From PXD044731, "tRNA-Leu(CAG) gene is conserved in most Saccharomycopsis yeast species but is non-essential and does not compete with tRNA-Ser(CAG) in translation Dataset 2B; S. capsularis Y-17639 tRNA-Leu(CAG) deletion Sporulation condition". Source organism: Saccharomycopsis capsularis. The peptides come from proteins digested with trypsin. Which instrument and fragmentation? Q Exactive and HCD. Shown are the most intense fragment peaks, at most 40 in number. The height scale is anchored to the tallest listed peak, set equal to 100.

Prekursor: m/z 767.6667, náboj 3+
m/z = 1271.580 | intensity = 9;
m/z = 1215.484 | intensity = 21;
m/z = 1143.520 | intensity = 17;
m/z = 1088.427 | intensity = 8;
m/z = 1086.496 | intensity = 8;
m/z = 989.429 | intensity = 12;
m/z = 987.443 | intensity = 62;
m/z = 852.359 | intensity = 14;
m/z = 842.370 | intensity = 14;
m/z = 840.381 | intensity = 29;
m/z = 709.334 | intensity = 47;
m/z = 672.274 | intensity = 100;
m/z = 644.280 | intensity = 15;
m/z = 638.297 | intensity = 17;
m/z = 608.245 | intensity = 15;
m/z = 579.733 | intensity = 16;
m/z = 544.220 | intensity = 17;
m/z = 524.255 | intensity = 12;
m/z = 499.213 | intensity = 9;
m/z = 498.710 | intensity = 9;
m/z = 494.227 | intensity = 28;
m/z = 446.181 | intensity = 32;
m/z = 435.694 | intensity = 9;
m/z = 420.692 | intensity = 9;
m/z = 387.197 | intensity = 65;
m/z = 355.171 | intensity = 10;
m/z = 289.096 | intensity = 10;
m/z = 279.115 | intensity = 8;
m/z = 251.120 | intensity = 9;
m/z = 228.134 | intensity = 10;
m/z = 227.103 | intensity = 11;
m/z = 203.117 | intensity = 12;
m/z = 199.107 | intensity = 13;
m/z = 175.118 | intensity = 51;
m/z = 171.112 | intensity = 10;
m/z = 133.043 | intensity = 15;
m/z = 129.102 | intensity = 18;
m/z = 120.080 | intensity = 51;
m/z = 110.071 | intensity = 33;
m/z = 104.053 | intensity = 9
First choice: no peptide assigned